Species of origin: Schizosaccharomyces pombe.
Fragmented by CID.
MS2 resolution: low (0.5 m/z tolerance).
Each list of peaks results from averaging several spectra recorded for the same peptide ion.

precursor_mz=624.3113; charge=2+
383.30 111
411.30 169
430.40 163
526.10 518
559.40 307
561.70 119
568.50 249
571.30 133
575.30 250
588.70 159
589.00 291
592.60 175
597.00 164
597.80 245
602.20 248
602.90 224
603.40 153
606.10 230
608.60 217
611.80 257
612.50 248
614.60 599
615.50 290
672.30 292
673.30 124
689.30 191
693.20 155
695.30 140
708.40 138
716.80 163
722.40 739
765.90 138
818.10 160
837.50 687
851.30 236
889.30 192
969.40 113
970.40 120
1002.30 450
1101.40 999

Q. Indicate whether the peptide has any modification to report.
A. Yes, modified as follows: cyclisation to pyroglutamate on Q1.

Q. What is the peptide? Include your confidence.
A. {"Q[Gln->pyro-Glu]GEIDYEALVK": "almost certain, 99%"}

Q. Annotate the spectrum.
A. 383.30 is a4, 411.30 is b4, 430.40 is y4, 526.10 is b5, 559.40 is y5, 672.30 is b6-NH3, 673.30 is b6-NH3 M+1, 689.30 is b6, 722.40 is y6, 837.50 is y7, 889.30 is b8, 1002.30 is b9, 1101.40 is b10

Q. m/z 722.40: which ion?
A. The ion observed at m/z 722.40 is y6. It represents the last 6 residues (YEALVK), charge 1+.

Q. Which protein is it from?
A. Probable 26S proteasome subunit rpt4 (rpt4, O74445), residues 322 to 332.